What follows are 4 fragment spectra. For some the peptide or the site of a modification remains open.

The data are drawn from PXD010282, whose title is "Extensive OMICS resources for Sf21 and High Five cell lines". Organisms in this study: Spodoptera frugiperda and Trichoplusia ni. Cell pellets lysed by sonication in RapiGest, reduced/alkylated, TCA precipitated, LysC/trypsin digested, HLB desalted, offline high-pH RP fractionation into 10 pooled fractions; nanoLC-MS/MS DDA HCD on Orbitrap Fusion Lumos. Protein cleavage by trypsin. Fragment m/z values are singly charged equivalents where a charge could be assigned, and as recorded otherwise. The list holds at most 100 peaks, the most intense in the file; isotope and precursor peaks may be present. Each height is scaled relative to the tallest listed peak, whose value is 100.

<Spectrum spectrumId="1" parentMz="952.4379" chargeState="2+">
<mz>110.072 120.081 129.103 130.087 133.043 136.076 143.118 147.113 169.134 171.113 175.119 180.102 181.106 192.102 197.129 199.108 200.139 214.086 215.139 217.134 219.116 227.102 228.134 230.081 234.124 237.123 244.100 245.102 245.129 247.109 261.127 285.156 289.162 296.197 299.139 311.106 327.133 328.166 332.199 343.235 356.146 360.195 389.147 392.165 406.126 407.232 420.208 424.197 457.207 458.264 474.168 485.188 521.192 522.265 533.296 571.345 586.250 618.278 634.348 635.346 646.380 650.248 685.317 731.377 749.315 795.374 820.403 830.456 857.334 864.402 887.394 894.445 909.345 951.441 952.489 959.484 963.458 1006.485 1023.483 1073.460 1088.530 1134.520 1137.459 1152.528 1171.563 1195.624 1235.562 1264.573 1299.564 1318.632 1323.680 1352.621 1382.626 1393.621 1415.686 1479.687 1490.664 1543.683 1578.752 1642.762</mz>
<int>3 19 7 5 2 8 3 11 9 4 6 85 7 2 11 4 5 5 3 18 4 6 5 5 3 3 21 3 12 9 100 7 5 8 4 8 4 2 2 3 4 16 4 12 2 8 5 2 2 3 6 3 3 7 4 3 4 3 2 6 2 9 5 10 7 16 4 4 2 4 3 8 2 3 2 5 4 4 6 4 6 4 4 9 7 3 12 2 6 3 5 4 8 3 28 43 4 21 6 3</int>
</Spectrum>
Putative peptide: YTFPEEEWADISSEAK isolated at M+2 (confidence 85%)
What each peak is: 120.081 = imm F, 129.103 = y1-H2O, 130.087 = y1-NH3, 136.076 = imm Y, 147.113 = y1, 200.139 = y2-H2O, 237.123 = a2, 247.109 = b2-H2O, 634.348 = y6, 635.346 = y6+i, 749.315 = b6-H2O, 820.403 = y8, 1006.485 = y9, 1264.573 = y11, 1393.621 = y12, 1490.664 = y13

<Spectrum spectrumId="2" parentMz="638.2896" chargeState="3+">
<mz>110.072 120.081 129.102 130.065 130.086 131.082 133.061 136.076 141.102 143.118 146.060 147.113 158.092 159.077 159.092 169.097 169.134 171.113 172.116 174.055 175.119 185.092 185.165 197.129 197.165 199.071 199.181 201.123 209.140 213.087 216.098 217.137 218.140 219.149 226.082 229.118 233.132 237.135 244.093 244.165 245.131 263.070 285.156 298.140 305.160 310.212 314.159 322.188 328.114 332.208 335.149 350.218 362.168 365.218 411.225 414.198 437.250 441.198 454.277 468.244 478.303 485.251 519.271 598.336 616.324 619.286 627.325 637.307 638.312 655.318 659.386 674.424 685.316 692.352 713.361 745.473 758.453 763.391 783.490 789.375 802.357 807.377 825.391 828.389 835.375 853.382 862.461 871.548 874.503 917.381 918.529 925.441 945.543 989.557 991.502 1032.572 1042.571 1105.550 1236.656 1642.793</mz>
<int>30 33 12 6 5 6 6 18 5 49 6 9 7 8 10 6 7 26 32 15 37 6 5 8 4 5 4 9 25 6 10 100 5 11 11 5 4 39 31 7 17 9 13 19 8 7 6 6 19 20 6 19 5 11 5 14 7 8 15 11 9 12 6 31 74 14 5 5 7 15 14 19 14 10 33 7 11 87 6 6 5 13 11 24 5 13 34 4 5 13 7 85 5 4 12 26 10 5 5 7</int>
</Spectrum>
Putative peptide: HVISW[Dioxidation]M[Oxidation]DAPDDLYFR (confidence 90%)
What each peak is: 110.072 = imm H, 120.081 = imm F, 136.076 = imm Y, 158.092 = y1-NH3, 159.092 = imm W, 175.119 = y1, 209.140 = a2, 237.135 = b2, 305.160 = y2-NH3, 322.188 = y2, 328.114 = int PDD, 332.208 = b3-H2O, 350.218 = b3, 437.250 = b4, 441.198 = int PDDL, 485.251 = y3, 598.336 = y4, 627.325 = a5, 655.318 = b5, 713.361 = y5, 802.357 = b6, 828.389 = y6, 853.382 = b7-CH4SO, 917.381 = b7, 925.441 = y7

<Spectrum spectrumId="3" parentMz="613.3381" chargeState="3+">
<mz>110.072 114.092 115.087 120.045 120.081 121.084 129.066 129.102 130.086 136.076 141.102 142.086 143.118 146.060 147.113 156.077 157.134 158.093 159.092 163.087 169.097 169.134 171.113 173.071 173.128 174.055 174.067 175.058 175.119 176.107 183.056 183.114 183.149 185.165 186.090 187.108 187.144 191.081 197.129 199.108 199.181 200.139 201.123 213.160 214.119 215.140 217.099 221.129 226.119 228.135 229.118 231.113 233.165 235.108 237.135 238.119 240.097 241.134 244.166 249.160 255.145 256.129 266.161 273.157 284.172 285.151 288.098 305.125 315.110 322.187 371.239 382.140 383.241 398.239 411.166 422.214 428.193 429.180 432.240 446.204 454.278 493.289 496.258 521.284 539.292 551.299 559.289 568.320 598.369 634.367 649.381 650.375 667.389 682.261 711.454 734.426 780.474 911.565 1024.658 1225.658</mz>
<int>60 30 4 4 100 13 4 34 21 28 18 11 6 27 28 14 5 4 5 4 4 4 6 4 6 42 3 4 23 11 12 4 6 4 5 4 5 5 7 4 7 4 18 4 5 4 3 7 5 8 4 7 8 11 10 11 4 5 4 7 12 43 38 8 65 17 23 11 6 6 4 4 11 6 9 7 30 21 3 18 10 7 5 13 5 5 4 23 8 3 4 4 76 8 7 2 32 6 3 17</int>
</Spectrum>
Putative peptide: unknown

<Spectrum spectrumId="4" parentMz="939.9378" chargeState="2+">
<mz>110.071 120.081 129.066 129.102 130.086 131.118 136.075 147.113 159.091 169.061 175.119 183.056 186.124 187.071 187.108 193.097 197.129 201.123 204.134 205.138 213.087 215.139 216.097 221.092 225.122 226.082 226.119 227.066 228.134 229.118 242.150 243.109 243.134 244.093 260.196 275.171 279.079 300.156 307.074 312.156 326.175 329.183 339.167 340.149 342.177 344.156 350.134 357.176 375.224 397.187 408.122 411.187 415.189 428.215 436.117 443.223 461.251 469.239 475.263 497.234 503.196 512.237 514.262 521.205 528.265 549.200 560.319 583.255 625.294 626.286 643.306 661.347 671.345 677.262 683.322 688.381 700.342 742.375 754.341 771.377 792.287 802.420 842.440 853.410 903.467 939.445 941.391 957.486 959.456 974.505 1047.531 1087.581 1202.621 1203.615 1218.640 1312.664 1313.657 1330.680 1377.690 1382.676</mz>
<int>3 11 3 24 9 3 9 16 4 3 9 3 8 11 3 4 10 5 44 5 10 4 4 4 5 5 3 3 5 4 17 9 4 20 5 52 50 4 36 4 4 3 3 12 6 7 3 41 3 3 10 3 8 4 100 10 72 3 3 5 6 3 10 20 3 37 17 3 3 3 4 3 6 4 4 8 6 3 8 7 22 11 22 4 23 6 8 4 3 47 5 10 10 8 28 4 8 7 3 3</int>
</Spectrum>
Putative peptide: C[Pyro-carbamidomethyl]YEIQDIATNQVWAGK (confidence 75%)
What each peak is: 129.066 = int AG, 129.102 = y1-H2O, 130.086 = y1-NH3, 136.075 = imm Y, 147.113 = y1, 159.091 = imm W, 186.124 = y2-H2O, 187.108 = y2-NH3, 201.123 = int DI-CO, 204.134 = y2, 205.138 = y2+i, 215.139 = int EI-CO, 216.097 = int TN, 225.122 = int EI-H2O, 228.134 = int QV, 229.118 = int DI, 242.150 = int IQ, 243.109 = int NQ, 243.134 = int EI, 244.093 = int QD, 275.171 = y3, 279.079 = a2, 300.156 = int DIA, 307.074 = b2, 342.177 = int NQV, 344.156 = int TNQ, 357.176 = int IQD, 408.122 = a3, 428.215 = int QDIA, 436.117 = b3, 443.223 = int TNQV, 461.251 = y4, 521.205 = a4, 549.200 = b4, 560.319 = y5, 671.345 = y6-NH3, 677.262 = b5, 688.381 = y6, 792.287 = b6, 802.420 = y7, 903.467 = y8, 957.486 = y9-NH3, 974.505 = y9, 1087.581 = y10, 1202.621 = y11, 1203.615 = y11+i, 1312.664 = y12-H2O, 1313.657 = y12-NH3, 1330.680 = y12